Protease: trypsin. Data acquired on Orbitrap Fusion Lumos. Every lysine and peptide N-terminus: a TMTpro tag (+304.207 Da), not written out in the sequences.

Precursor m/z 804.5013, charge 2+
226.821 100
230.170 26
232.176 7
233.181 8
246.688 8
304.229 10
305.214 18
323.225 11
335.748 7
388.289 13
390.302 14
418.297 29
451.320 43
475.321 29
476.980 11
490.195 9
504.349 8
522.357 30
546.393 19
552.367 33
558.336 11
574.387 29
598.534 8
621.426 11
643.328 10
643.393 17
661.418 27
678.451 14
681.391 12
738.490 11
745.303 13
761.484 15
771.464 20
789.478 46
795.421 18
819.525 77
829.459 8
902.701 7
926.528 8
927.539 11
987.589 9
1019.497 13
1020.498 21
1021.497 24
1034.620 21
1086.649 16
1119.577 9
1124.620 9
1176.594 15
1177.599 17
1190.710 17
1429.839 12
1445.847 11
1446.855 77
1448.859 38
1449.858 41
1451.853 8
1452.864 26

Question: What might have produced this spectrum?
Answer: LGVSQPTVAK, probability 0.99

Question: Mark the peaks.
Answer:
451.320: y1
522.357: y2
621.426: y3
819.525: y5
1034.620: y7
1190.710: y9
418.297: b1
475.321: b2
574.387: b3
661.418: b4
789.478: b5
987.589: b7
1086.649: b8
504.349: y2-H2O
558.336: y8-H2O++
771.464: b5-H2O
390.302: a1
546.393: a3
761.484: a5
305.214: whole tag

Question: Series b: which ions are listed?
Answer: b1, b2, b3, b4, b5, b7 and b8.